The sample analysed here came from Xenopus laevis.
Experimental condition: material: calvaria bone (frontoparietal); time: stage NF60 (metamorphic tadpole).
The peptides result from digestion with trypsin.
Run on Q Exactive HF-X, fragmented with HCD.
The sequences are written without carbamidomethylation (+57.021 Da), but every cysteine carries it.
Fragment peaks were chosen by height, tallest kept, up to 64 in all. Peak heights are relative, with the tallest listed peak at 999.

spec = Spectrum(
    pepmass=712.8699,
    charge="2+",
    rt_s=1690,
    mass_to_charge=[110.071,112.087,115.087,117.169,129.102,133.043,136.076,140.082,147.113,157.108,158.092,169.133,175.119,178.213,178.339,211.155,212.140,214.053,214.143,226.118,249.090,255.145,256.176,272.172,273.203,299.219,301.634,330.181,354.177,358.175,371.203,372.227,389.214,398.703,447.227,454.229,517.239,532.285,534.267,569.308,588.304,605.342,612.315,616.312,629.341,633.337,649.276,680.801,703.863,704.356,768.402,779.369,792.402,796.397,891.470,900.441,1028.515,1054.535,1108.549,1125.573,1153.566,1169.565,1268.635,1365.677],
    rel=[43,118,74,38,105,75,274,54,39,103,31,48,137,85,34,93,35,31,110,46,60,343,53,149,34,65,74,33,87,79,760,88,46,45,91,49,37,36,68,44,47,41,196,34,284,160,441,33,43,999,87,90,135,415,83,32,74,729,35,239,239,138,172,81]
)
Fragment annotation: 175.119 y1 | 272.172 y2 | 532.285 y4 | 629.341 y5 | 792.402 y6 | 891.470 y7 | 1054.535 y8 | 1169.565 y9 | 1268.635 y10 | 256.176 b2 | 371.203 b3 | 534.267 b4 | 633.337 b5 | 796.397 b6 | 398.703 b6 2+ | 447.227 b7 2+ | 1153.566 b9 | 157.108 y1-H2O | 158.092 y1-NH3 | 255.145 y2-NH3 | 612.315 y5-NH3 | 354.177 b3-NH3 | 517.239 b4-NH3 | 616.312 b5-NH3 | 779.369 b6-NH3 | 605.342 a5 | 768.402 a6 | 1125.573 a9 | 703.863 precursor-H2O 2+ | 704.356 precursor-NH3 2+ | 358.175 int(YPP) | 112.087 R-NH3 immonium | 136.076 Y immonium
Peptide: RVDYVYPPYPR
Probability correct: 0.99
Close rivals: none
Elemental formula: C68H97N17O17
Calculated monoisotopic mass: 1423.7248 Da
Mass error: +0.3 ppm
Matched intensity: 75%
Cleavages seen: 9 of 10
Measured neutral mass: 1423.725 Da
Order taken from the database: P8-Y9